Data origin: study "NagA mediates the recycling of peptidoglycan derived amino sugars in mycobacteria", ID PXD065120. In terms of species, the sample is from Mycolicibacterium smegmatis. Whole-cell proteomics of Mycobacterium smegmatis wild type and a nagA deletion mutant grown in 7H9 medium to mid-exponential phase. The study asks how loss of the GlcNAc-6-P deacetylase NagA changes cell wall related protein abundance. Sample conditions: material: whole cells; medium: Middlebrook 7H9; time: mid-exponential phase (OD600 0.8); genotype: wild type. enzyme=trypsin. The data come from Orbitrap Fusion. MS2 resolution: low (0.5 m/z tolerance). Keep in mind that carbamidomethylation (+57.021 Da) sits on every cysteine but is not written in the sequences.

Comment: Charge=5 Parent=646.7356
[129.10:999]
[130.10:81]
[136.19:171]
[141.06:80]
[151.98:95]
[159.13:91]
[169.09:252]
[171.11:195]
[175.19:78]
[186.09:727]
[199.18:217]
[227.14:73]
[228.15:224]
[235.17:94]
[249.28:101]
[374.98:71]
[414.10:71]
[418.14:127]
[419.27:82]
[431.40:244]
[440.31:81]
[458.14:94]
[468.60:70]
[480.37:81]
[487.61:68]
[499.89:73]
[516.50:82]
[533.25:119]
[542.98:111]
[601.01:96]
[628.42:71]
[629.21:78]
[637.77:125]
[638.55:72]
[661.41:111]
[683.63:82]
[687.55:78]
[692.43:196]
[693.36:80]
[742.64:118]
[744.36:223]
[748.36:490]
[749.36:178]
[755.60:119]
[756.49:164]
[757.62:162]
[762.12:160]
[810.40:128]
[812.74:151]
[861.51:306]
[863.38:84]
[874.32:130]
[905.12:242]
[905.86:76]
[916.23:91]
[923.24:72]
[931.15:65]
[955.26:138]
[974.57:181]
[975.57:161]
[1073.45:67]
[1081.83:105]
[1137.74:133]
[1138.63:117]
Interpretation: GQVVVKPGTTTPHTEFEGQVYILSKDEGGR
Confidence: 0.90
Modifications: none
Explained intensity: 36%
Bonds covered: 9 of 29
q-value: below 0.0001
Taxon: Mycolicibacterium smegmatis
Neutral mass: 3228.642 Da
Marked peaks: 175.19 y1, 418.14 y4, 533.25 y5, 661.41 y6, 748.36 y7, 861.51 y8, 431.40 y8(2+), 974.57 y9, 1081.83 y19(2+), 186.09 b2, 169.09 b2-17, 905.12 b17(2+) or y16-18(2+), 1137.74 y10 or a12, 136.19 imm Y, 749.36 y7 isotope